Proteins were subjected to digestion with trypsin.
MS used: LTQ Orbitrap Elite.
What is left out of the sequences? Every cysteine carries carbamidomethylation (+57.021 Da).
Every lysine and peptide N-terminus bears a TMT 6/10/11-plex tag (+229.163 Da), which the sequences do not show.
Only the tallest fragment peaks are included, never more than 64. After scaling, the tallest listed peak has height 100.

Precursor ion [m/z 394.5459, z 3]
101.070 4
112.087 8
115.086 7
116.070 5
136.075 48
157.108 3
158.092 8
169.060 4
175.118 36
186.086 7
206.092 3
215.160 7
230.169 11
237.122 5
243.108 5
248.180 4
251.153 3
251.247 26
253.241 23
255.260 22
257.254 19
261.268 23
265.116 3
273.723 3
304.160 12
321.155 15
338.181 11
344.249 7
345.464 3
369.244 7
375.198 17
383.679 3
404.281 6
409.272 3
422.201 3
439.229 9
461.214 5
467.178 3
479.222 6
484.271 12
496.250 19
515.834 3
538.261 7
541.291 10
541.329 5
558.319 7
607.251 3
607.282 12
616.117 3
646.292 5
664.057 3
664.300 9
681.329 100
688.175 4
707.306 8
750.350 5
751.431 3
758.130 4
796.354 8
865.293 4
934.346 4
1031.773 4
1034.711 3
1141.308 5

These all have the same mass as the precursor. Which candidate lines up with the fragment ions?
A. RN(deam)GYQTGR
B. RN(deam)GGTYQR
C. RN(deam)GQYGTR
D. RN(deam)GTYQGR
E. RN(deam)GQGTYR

Answer: E
How many b and y ions does each candidate match? 5 for A, 5 for B, 6 for C, 5 for D and 8 for E.

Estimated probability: 99%
What each peak is:
y1: 175.118
y2: 338.181
y3: 439.229
y4: 496.250
y6: 681.329
y7: 796.354
b2(2+): 251.153
b3: 558.319
y1-H2O: 157.108
y1-NH3: 158.092
y2-NH3: 321.155
y3-NH3: 422.201
y4-NH3: 479.222
y5-NH3: 607.282
y6-NH3: 664.300
b2-NH3: 484.271
b3-NH3: 541.291
GQ internal: 186.086
TY-CO internal: 237.122
GQG internal: 243.108
TY internal: 265.116
immonium Q: 101.070
immonium R-NH3: 112.087
immonium Y: 136.075
tag ion: 230.169